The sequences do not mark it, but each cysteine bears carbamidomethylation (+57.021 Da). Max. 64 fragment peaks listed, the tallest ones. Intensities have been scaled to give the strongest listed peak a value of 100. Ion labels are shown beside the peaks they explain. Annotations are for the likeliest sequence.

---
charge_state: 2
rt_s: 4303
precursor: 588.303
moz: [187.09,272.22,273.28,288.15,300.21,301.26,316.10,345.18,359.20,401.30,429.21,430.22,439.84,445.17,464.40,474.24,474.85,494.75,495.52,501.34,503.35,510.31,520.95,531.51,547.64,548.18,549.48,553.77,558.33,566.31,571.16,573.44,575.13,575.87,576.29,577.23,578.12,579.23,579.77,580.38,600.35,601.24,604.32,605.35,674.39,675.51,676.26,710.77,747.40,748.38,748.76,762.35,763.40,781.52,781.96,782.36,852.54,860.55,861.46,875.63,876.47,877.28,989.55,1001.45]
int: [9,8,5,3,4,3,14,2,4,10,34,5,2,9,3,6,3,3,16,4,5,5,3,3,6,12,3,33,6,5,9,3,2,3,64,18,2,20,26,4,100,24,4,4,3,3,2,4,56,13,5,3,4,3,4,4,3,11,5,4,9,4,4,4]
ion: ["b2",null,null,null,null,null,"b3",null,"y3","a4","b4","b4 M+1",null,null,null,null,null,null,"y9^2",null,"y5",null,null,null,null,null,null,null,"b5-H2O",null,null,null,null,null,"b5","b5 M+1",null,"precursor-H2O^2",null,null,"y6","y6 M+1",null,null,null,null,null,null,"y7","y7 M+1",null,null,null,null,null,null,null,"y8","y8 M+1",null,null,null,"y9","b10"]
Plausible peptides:
#1 GEEIFPGSAIR [0.99]
Intensity explained: 64% | Bonds covered: 7 of 10 | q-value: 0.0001 | Protein: Glucose-methanol-choline oxidoreductase N-terminal domain-containing protein (AB1Y20_016474, A0AB34IGA6) | Taxon: Prymnesium parvum | Residues the ladder does not order: G1-E2, G7-S8, A9-I10

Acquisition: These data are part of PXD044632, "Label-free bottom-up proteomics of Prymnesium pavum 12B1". The biological material was derived from Prymnesium parvum. Experimental condition: strain: 12B1; material: lyophilized cell pellet; extract: tryptic peptides (urea/SDS lysate). Digestion protease: trypsin. Tandem mass spectra were obtained on Orbitrap Fusion by means of CID fragmentation. Fragment tolerance: 0.5 m/z.